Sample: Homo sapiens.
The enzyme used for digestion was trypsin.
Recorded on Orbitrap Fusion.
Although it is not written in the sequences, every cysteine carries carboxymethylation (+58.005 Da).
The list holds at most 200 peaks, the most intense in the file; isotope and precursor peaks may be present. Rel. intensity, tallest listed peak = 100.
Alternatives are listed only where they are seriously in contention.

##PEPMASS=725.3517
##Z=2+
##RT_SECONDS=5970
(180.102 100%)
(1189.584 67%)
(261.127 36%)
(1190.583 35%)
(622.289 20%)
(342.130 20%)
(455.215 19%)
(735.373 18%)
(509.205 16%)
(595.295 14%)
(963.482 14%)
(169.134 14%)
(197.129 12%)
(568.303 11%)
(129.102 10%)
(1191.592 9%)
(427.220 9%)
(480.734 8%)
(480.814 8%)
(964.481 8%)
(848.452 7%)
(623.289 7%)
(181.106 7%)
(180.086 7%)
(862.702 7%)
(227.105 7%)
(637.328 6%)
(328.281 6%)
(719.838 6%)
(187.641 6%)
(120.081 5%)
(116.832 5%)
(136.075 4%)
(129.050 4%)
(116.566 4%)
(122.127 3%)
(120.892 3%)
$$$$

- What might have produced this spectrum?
  IM[+15.9949]PEDIIINCSK 0.99

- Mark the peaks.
  509.205 [y_4] | 622.289 [y_5] | 735.373 [y_6] | 848.452 [y_7] | 963.482 [y_8] | 1189.584 [y_10] | 595.295 [y_10 2+] | 261.127 [b_2] | 129.102 [y_1-H2O] | 197.129 [b_2-CH4SO] | 227.105 [int(PE)] | 342.130 [int(PED)] | 455.215 [int(PEDI)] | 568.303 [int(PEDII)] | 623.289 [y_5 iso1] | 964.481 [y_8 iso1] | 1190.583 [y_10 iso1] | 1191.592 [y_10 iso2]